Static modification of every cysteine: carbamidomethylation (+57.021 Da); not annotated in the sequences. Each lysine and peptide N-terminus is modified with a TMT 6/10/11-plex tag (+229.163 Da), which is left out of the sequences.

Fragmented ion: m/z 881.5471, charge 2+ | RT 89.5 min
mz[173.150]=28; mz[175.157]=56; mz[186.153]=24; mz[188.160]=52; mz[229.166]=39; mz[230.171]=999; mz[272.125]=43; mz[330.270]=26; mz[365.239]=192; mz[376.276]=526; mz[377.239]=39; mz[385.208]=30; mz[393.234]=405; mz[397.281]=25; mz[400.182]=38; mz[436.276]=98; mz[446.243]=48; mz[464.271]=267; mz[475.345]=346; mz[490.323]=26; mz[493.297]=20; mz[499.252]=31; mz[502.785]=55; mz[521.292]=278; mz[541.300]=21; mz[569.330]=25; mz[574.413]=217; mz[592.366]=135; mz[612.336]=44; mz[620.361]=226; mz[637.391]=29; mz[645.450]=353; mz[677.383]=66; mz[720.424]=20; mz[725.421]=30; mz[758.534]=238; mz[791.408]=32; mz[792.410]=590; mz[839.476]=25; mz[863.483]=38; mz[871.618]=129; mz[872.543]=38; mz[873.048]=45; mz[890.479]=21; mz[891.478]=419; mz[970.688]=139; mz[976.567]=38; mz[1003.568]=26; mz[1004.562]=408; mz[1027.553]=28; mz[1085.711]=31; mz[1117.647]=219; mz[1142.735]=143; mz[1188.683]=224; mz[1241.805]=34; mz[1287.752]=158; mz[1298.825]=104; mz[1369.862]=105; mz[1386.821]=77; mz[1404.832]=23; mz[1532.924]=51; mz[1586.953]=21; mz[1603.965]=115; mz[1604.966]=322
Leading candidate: YAGVGDVIIAVVK (99%)
Mods: only the fixed ones
Monoisotopic mass: 1761.0806 Da
Mass error: -0.5 ppm
Intensity explained: 85%
Cleavages seen: 12 of 12
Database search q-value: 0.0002
Neutral mass: 1761.080 Da
Stretches of unproven order: none
Peaks accounted for: intact tag (230.171), internal-VGD (272.125), a1 (365.239), y1 (376.276), internal-GDVI (385.208), b1 (393.234), internal-VIIA (397.281), a2 (436.276), b2 (464.271), y2 (475.345), a3 (493.297), b3 (521.292), y3 (574.413), a4 (592.366), b4 (620.361), y4 (645.450), b5 (677.383), y5 (758.534), b6 (792.410), a7 (863.483), y6 (871.618), prec-18^2 (872.543), prec-18^2 iso1 (873.048), b7 (891.478), y7 (970.688), a8 (976.567), b8 (1004.562), y8 (1085.711), b9 (1117.647), y9 (1142.735), b10 (1188.683), y10 (1241.805), b11 (1287.752), y11 (1298.825), y12 (1369.862), b12 (1386.821)

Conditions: Biological source: Synechococcus elongatus PCC 7942 = FACHB-805. Recorded for this sample: strain: PCC 7942; time: dusk; extract: insoluble pellet fraction. Protein cleavage by trypsin. The spectra come from Orbitrap Fusion Lumos, and fragmentation was by HCD.